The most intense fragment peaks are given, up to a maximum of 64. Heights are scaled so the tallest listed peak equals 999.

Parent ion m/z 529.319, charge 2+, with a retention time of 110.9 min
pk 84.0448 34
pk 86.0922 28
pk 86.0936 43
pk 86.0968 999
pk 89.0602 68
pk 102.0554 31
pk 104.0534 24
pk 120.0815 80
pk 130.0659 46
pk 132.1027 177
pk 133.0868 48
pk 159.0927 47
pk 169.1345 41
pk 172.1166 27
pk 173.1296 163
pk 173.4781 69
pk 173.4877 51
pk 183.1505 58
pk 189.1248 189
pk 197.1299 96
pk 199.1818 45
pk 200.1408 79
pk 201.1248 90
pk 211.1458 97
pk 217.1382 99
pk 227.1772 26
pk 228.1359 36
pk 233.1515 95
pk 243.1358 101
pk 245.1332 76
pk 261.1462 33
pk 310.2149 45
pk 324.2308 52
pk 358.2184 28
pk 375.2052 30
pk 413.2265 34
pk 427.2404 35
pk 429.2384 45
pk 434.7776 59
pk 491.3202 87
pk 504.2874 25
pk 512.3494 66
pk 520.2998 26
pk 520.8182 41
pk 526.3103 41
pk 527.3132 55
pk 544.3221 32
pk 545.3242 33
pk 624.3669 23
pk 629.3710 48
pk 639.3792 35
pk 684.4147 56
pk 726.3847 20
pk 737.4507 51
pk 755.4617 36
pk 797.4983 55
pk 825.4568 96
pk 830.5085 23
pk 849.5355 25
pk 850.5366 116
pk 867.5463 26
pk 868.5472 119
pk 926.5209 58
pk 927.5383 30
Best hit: NIFPVLIEI, probability 0.99
Calculated mass: 1056.6219 Da | Explained intensity: 38% | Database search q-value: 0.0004
Labelled peaks: [(84.0448, "Imm-E-18"), (86.0968, "Imm-L/I"), (102.0554, "Imm-E"), (120.0815, "Imm-F"), (132.1027, "y1"), (200.1408, "a2"), (228.1359, "b2"), (243.1358, "y2-18"), (261.1462, "y2"), (310.2149, "internal PVL"), (375.2052, "b3"), (684.4147, "b6"), (797.4983, "b7"), (830.5085, "y7")]

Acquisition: Sampled organism(s): Homo sapiens. Sample details: run type: fraction series; strain: SK-N-MC expressing HLA-A*02:01; material: cells; health: Ewing sarcoma; treatment: interferon gamma; dose: 100 IU/mL; time: 24 h; extract: HLA class I peptides (bb7.2 immunoprecipitation); fraction: 3. Note that the peptides were measured with no protease digestion. The mass spectrometer used was Orbitrap Fusion, with HCD as the fragmentation method.